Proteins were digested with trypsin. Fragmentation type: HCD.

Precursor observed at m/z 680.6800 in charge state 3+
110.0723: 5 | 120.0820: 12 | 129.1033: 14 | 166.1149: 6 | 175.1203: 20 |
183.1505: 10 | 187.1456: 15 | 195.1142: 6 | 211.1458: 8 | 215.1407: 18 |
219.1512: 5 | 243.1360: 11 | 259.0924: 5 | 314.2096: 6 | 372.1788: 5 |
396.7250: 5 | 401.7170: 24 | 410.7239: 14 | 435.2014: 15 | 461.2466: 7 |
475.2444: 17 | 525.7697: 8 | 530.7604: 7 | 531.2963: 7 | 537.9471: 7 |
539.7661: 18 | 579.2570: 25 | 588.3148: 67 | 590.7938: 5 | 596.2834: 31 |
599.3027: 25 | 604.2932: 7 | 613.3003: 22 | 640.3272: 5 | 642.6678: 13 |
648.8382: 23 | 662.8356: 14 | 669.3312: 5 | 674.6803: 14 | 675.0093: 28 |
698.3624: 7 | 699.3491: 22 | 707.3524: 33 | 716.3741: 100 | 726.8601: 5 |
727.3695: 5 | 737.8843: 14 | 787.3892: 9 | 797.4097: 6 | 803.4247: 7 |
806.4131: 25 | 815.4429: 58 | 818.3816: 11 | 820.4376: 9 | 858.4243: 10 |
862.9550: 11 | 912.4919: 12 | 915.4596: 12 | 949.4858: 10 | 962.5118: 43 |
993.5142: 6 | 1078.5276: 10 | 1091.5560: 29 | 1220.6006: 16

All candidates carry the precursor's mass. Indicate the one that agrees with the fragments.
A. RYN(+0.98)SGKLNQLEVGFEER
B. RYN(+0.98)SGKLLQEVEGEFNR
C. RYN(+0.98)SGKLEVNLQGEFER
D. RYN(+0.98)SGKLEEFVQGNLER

Choice D (RYN(+0.98)SGKLEEFVQGNLER).

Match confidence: 99%
Labelled peaks: 120.0820 is imm. F | 175.1203 is y(1) | 215.1407 is internal LE-28 | 243.1360 is internal LE | 259.0924 is internal EE | 372.1788 is internal LEE | 401.7170 is b(7)-18^2+ | 410.7239 is b(7)^2+ | 435.2014 is b(3) | 475.2444 is b(8)^2+ | 530.7604 is b(9)-18^2+ | 531.2963 is y(4) | 539.7661 is b(9)^2+ | 579.2570 is b(5) | 588.3148 is y(5) | 604.2932 is b(10)-18^2+ | 613.3003 is b(10)^2+ | 662.8356 is b(11)^2+ | 674.6803 is precursor-18^3+ | 675.0093 is precursor-17^3+ | 698.3624 is y(6)-18 | 699.3491 is y(6)-17 | 707.3524 is b(6) | 716.3741 is y(6) | 726.8601 is b(12)^2+ | 803.4247 is y(14)^2+ | 815.4429 is y(7) | 820.4376 is b(7) | 949.4858 is b(8) | 962.5118 is y(8) | 1078.5276 is b(9) | 1091.5560 is y(9) | 1220.6006 is y(10)